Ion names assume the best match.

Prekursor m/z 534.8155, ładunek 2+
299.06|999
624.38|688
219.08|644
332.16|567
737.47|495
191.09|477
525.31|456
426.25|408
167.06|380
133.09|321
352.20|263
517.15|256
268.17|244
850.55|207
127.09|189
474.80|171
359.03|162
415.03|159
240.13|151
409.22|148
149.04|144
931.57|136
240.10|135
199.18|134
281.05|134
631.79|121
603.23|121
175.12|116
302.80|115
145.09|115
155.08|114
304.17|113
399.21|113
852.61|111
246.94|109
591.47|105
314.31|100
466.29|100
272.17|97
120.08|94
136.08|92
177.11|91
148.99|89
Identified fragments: 175.12 -> y1; 272.17 -> y2; 426.25 -> y4; 525.31 -> y5; 624.38 -> y6; 737.47 -> y7; 850.55 -> y8; 219.08 -> b2; 332.16 -> b3; 352.20 -> y3-NH3; 409.22 -> y4-NH3; 155.08 -> b2-CH4SO; 268.17 -> b3-CH4SO; 191.09 -> a2; 304.17 -> a3
Call: M(+15.99)ALIVVGPPR
ID confidence: 99%
Modified residues: oxidation on M1 | Molecular formula: C48H85N13O12S | Explained intensity: 50% | Cleavages seen: 7 of 9 | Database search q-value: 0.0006 | From protein: Adenylate kinase (PTSG_04870, F2U8V4) | Location: 1198-1207 | Observed mass: 1067.616 Da | Residues whose order the peaks leave open: M1-A2, G7-P8

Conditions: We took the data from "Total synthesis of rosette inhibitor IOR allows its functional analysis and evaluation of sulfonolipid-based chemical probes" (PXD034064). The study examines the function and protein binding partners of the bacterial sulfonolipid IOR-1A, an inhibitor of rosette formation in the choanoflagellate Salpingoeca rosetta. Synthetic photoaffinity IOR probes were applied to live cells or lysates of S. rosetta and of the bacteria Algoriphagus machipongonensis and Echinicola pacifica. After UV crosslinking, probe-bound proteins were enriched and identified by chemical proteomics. The proteins had been digested by trypsin.